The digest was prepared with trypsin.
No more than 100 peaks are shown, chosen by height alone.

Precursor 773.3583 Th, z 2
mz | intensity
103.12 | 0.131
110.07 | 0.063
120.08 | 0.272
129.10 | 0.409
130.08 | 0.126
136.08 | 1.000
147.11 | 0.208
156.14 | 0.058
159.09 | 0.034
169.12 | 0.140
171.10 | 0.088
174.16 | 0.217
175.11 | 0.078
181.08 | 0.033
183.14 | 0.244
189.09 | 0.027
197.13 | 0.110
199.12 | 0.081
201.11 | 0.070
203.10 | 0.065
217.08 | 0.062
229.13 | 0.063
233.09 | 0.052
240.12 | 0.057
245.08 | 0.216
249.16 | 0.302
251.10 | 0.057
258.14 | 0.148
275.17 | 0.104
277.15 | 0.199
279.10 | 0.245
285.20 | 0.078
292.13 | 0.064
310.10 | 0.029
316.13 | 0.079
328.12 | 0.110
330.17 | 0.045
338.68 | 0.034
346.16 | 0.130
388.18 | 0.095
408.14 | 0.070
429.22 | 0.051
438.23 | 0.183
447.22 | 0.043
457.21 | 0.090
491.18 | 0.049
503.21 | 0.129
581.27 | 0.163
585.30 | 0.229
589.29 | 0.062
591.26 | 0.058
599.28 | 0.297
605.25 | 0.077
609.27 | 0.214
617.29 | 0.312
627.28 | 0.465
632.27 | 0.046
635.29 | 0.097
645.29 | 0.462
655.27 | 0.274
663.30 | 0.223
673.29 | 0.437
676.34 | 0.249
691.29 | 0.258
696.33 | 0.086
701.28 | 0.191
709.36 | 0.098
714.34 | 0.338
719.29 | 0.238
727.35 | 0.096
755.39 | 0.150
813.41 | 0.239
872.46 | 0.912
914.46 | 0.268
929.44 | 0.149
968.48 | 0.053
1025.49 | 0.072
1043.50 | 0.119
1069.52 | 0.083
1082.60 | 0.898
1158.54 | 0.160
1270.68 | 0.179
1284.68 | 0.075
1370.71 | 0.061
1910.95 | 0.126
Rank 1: (pyro)-QLYDETVEFYQK (high, 99%)
Modified residues: cyclisation to pyroglutamate on the N-terminus; Chemical formula: C72H100N14O24; Precursor error: -0.9 ppm; Stretches of unproven order: Q1-Y3, Q11-K12
Labelled peaks: 275.17 y2; 438.23 y3; 585.30 y4; 714.34 y5; 813.41 y6; 914.46 y7; 1043.50 y8; 1158.54 y9; 388.18 b3; 503.21 b4; 632.27 b5; 129.10 y1-H2O; 696.33 y5-H2O; 1025.49 y8-H2O; 197.13 a2; 408.14 int YDE; 120.08 F immonium; 136.08 Y immonium